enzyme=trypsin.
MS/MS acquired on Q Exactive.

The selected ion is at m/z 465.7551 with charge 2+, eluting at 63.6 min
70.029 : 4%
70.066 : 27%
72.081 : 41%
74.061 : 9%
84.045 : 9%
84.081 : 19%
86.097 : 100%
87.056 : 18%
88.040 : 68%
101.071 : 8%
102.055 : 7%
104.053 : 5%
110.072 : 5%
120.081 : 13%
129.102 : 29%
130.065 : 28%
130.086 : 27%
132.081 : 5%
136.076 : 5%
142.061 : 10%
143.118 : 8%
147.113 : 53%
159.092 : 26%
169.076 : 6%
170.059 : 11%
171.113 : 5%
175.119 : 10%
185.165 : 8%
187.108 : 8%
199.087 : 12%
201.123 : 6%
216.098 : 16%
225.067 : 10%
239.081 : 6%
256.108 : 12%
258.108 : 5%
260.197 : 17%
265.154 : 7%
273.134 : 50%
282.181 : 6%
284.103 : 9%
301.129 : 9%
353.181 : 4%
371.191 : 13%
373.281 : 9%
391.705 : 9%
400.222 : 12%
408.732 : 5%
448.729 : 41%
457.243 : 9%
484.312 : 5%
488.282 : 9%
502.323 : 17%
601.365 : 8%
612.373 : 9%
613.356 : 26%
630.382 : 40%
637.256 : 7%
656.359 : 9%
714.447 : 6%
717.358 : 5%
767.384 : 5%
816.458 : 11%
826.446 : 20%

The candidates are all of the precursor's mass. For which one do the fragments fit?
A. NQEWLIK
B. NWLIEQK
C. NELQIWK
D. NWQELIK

Best fit: D
Matches among the b and y ions: 5 for A, 5 for B, 3 for C and 8 for D.

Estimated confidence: secure, 99%
Fragment assignments: y1 at 147.113, y2 at 260.197, y3 at 373.281, y4 at 502.323, y5 at 630.382, y6 at 816.458, y6++ at 408.732, b2 at 301.129, y1-H2O at 129.102, y1-NH3 at 130.086, y4-H2O at 484.312, y5-H2O at 612.373, y5-NH3 at 613.356, y6-NH3++ at 400.222, b2-NH3 at 284.103, a1 at 87.056, a2 at 273.134, prec-NH3++ at 457.243, int(QE) at 258.108, int(QEL-H2O) at 353.181, int(QEL) at 371.191, E-H2O immonium at 84.045, K-NH3 immonium at 84.081, L/I immonium at 86.097, Q immonium at 101.071, E immonium at 102.055, W immonium at 159.092